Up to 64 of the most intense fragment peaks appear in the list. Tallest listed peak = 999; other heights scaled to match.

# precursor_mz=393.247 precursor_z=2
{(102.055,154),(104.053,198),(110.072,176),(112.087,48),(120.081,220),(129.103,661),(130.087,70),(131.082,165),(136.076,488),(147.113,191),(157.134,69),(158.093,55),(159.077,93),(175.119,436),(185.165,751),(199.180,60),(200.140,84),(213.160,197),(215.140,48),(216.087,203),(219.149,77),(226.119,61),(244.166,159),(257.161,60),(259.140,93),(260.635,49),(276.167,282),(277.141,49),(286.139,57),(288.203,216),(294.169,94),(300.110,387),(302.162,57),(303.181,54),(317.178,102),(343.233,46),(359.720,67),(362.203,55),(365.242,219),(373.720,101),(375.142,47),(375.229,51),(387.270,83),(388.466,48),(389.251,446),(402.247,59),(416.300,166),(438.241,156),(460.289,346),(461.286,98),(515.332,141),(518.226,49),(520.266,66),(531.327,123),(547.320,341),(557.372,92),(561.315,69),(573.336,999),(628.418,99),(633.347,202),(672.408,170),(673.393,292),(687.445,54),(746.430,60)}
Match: LVGEIVR 90%
Mods: none | Calculated monoisotopic mass: 784.4807 Da | Neutral mass: 784.479 Da | Order not shown by the fragments: G3-E4, I5-V6
Matched peaks:
{(102.055,154) Imm-E,(104.053,198) ?,(110.072,176) ?,(112.087,48) Imm-R-NH3,(120.081,220) ?,(129.103,661) ?,(130.087,70) ?,(131.082,165) ?,(136.076,488) ?,(147.113,191) ?,(157.134,69) ?,(158.093,55) y1-NH3,(159.077,93) ?,(175.119,436) y1,(185.165,751) a2,(199.180,60) ?,(200.140,84) ?,(213.160,197) b2,(215.140,48) ?,(216.087,203) ?,(219.149,77) ?,(226.119,61) ?,(244.166,159) ?,(257.161,60) y2-NH3,(259.140,93) ?,(260.635,49) ?,(276.167,282) ?,(277.141,49) ?,(286.139,57) int(VGE),(288.203,216) ?,(294.169,94) ?,(300.110,387) ?,(302.162,57) ?,(303.181,54) ?,(317.178,102) ?,(343.233,46) ?,(359.720,67) ?,(362.203,55) ?,(365.242,219) ?,(373.720,101) ?,(375.142,47) ?,(375.229,51) ?,(387.270,83) y3,(388.466,48) ?,(389.251,446) ?,(402.247,59) ?,(416.300,166) ?,(438.241,156) ?,(460.289,346) ?,(461.286,98) ?,(515.332,141) ?,(518.226,49) ?,(520.266,66) ?,(531.327,123) ?,(547.320,341) ?,(557.372,92) ?,(561.315,69) ?,(573.336,999) y5,(628.418,99) ?,(633.347,202) ?,(672.408,170) y6,(673.393,292) ?,(687.445,54) ?,(746.430,60) ?}
Further peaks fit a co-eluting peptide: HRPELIEYDKLR, 4+, precursor 392.97. Ions: y2 288.203, b2 294.169, y3 416.300, b4 520.266, y4 531.327, b5 633.347, b6 746.430

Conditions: This one is from Mus musculus. Sample conditions: genotype: wild type; health: healthy. Digestion was done with trypsin. Fragmentation: HCD; instrument: Q Exactive HF-X.